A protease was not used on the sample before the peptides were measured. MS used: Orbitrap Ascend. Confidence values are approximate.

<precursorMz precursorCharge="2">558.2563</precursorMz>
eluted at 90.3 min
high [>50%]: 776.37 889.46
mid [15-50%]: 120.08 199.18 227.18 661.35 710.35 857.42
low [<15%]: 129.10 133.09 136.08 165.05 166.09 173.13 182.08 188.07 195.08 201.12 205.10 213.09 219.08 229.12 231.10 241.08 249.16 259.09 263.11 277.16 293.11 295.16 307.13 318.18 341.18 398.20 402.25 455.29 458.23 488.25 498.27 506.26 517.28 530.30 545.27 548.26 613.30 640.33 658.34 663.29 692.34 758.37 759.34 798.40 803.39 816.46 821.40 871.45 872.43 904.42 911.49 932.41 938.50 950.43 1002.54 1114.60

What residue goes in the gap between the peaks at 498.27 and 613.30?
The gap amounts to 115.03; the matching residue is aspartate (D) at residue mass 115.03.

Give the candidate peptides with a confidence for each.
EEFPDKGFF
Confidence in the match: 99%

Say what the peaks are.
- 710.35: y6
- 120.08: F immonium
- 857.42: y7
- 545.27: int PDKGF
- 166.09: y1
- 231.10: a2
- 241.08: b2-H2O
- 692.34: y6-H2O
- 259.09: b2
- 341.18: int PDK
- 613.30: y5
- 932.41: b8-H2O
- 498.27: y4
- 488.25: int FPDK
- 398.20: int PDKG
- 950.43: b8

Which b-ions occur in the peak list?
b2 and b8.

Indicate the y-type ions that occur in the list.
y1, y4, y5, y6 and y7.